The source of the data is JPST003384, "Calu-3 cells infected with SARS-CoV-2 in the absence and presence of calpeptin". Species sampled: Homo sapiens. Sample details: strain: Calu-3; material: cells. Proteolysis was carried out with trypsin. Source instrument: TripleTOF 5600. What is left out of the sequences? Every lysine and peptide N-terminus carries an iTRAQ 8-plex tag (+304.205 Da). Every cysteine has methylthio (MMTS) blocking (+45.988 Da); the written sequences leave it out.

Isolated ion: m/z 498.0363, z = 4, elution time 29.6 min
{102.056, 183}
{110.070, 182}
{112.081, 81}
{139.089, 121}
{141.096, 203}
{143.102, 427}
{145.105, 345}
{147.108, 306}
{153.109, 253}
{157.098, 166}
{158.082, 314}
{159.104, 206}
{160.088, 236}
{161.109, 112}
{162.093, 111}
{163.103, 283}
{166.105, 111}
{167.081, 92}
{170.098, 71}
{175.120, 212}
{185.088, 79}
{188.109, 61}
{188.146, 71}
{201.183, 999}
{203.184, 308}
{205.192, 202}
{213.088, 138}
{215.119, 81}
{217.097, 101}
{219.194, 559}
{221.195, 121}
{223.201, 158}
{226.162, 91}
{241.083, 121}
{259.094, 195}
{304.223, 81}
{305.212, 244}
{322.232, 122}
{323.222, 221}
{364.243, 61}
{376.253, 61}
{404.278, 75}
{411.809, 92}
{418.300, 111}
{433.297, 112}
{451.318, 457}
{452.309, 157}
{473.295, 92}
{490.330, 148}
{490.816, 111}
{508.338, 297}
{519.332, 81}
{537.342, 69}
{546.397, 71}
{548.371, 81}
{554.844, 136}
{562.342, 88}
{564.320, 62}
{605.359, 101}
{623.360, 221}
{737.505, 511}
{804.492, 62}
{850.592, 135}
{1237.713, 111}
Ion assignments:
y1 451.318
y1(2+) 226.162
y2 508.338
y3 623.360
b1 737.505
b2 850.592
b4(2+) 554.844
b5 1237.713
y2-18 490.330
y3-18 605.359
E immonium 102.056
whole tag 305.212
Interpretation: KLEEEEDGK
Certainty: very high, 99%
Chemical formula: C65[13C]21H145N20[15N]3O29; Backbone bonds with an ion: 7 of 8; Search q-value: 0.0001; From protein: DNA topoisomerase 1 (TOP1, P11387); Organism: Homo sapiens; Neutral mass: 1988.116 Da; Residues the ladder does not order: none